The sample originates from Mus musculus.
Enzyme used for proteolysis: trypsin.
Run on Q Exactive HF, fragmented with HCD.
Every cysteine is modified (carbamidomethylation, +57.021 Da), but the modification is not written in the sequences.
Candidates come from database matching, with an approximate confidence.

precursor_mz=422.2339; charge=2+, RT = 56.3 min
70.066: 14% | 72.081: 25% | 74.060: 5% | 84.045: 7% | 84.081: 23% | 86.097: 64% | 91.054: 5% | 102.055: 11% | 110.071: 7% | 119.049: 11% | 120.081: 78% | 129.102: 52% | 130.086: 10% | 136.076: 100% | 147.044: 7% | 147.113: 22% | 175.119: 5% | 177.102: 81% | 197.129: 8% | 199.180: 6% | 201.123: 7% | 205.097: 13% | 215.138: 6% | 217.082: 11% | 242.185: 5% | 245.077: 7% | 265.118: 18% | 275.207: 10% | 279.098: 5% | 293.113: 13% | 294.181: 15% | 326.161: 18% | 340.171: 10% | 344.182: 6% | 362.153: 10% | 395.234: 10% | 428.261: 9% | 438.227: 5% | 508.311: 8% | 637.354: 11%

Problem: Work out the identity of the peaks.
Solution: 147.113 = y1 +K | 294.181 = y2 +F | 508.311 = y4 +LT | 265.118 = b2 +TY | 129.102 = y1-H2O | 130.086 = y1-NH3 | 74.060 = a1 | 197.129 = internal LT-H2O | 215.138 = internal LT | 84.081 = immonium K-NH3 | 86.097 = immonium L/I | 120.081 = immonium F | 136.076 = immonium Y

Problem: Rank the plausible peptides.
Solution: TYALTFK
Match probability: 99%

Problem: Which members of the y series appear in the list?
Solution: y1, y2 and y4.